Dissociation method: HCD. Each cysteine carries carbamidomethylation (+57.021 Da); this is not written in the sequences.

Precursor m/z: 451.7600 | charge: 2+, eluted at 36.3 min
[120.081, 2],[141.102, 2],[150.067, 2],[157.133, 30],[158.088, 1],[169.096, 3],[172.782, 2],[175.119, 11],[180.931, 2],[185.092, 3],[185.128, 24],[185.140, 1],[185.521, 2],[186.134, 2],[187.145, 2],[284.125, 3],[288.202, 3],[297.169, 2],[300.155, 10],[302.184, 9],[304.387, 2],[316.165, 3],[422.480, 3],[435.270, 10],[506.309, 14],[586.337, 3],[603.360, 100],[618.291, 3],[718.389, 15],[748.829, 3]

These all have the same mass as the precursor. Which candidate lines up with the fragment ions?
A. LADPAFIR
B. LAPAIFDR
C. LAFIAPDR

A

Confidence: 90%
Fragment assignments: 603.360: y_5+ | 157.133: a_2+ | 185.128: b_2+ | 718.389: y_6+ | 506.309: y_4+ | 175.119: y_1+ | 435.270: y_3+ | 300.155: b_3+ | 302.184: y_5++ | 288.202: y_2+ | 316.165: int. PAF | 284.125: int. ADP | 169.096: int. PA | 586.337: y_5-NH3+ | 141.102: int. PA-CO | 120.081: imm F